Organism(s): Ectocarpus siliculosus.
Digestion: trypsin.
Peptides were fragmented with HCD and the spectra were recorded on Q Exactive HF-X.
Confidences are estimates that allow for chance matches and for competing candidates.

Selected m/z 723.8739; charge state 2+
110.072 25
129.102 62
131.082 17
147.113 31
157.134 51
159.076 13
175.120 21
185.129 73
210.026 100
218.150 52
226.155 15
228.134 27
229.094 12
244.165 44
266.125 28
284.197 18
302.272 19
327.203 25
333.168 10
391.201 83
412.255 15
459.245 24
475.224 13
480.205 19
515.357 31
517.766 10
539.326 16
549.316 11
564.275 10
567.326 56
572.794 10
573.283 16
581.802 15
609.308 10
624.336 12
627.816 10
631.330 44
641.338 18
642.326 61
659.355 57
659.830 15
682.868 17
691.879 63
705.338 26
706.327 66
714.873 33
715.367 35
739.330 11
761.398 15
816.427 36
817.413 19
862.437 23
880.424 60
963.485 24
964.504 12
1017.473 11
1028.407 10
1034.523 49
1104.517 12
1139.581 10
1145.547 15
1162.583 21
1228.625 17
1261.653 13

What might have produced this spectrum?
KTISHPFSTGM[+15.9949]PK
Confidence: 0.99

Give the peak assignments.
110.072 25 H immonium
129.102 62 y1-H2O
131.082 17 none
147.113 31 y1
157.134 51 none
159.076 13 none
175.120 21 none
185.129 73 none
210.026 100 none
218.150 52 none
226.155 15 y2-H2O
228.134 27 none
229.094 12 none
244.165 44 y2
266.125 28 none
284.197 18 none
302.272 19 none
327.203 25 y3-CH4SO
333.168 10 none
391.201 83 y3
412.255 15 b4-H2O
459.245 24 none
475.224 13 none
480.205 19 none
515.357 31 none
517.766 10 none
539.326 16 none
549.316 11 b5-H2O
564.275 10 none
567.326 56 b5
572.794 10 none
573.283 16 none
581.802 15 none
609.308 10 y11 2+
624.336 12 none
627.816 10 none
631.330 44 none
641.338 18 none
642.326 61 none
659.355 57 none
659.830 15 y12 2+
682.868 17 none
691.879 63 prec-CH4SO 2+
705.338 26 none
706.327 66 none
714.873 33 prec-H2O 2+
715.367 35 prec-NH3 2+
739.330 11 none
761.398 15 none
816.427 36 y8-CH4SO
817.413 19 none
862.437 23 none
880.424 60 y8
963.485 24 none
964.504 12 none
1017.473 11 y9
1028.407 10 none
1034.523 49 none
1104.517 12 y10
1139.581 10 b11-CH4SO
1145.547 15 none
1162.583 21 none
1228.625 17 none
1261.653 13 none

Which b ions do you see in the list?
b5.

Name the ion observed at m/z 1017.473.
The peak at m/z 1017.473 comes from y9, that is, the last 9 residues (HPFSTGMPK), charge 1+.